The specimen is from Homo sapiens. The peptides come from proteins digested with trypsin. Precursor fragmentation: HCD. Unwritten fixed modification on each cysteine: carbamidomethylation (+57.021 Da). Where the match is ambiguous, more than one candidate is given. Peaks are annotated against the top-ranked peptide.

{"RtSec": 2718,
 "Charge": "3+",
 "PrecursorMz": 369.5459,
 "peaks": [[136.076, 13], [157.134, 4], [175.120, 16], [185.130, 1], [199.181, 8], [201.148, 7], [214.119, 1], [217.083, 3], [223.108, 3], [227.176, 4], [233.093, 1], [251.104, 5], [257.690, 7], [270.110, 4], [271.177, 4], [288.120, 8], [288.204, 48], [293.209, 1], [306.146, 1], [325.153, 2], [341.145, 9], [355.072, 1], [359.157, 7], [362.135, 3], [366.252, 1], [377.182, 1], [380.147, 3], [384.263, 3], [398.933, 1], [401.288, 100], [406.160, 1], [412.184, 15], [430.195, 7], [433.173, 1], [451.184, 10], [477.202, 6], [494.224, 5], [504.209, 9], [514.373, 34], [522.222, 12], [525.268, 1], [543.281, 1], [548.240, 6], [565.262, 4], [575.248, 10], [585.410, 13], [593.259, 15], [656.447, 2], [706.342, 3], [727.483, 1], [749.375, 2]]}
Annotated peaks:
401.288,y3
288.204,y2
514.373,y4
175.120,y1
593.259,b6
136.076,Imm-Y
585.410,y5
522.222,b5
575.248,b6-H2O
451.184,b4
504.209,b5-H2O
288.120,internal SEA
199.181,internal LL-CO
257.690,y4²⁺
359.157,internal SEAA
201.148,y3²⁺
251.104,b2
494.224,a5
227.176,internal LL
270.110,internal SEA-H2O
565.262,a6
271.177,y2-NH3
157.134,internal AL-CO
384.263,y3-NH3
380.147,b3
217.083,internal SE
223.108,a2
362.135,b3-H2O
706.342,b7
656.447,y6
433.173,b4-H2O
185.130,internal AL
727.483,y7
214.119,internal AAA
233.093,b2-H2O
293.209,y5²⁺
First choice: YSEAAALLIR
Probability: 99%
Precursor mass error: +2.4 ppm; Matched intensity: 87%; Cleavages seen: 8 of 9; From protein: Trafficking protein particle complex subunit 8 (TRAPPC8, Q9Y2L5); Taxon: Homo sapiens; Order not fixed by the main ion series: Y1-S2